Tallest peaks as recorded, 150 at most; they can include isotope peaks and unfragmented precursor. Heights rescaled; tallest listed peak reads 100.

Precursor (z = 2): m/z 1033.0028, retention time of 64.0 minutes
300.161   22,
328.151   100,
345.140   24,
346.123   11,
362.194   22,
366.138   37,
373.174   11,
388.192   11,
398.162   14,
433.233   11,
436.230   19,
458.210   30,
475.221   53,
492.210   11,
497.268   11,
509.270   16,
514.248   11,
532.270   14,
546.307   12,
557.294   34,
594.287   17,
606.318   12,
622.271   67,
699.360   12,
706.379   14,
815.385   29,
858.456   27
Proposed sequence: TNEIVEEQYTPQSLATLE
Match confidence: 90%
Runners-up: none in contention
Modifications: none | Calculated monoisotopic mass: 2063.9899 Da | Mass error: +0.6 ppm | Explained intensity: 24% | Cleavages seen: 7 of 17 | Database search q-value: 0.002 | Protein: Secretogranin-2 (Cadr_000007419, A0A5N4E709) | Location: 184-201 | Species: Camelus dromedarius | Measured neutral mass: 2063.991 Da
Peak labels: 362.194 (y3 +TLE), 433.233 (y4 +A), 546.307 (y5 +L), 858.456 (y8 +PQS), 345.140 (b3 +TNE), 557.294 (b5 +IV), 815.385 (b7 +EE)

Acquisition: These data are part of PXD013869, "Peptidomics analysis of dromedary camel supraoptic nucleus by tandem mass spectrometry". The sample analysed here came from Camelus dromedarius. Supraoptic nucleus extracted in aqueous 2,5-dihydroxybenzoic acid; extracts pooled by season, fractionated on C18 HPLC (HFBA) every 2 min; selected fractions analysed by nano-LC (PepMap C18, formic acid/acetonitrile) MS/MS on Bruker Impact HD with CaptiveSpray. Experimental condition: run type: fraction series; material: supraoptic nucleus; setting: winter; extract: aqueous 2,5-dihydroxybenzoic acid extract, C18 HPLC fraction. Proteolytic digestion was not part of the sample preparation. Spectra from impact HD.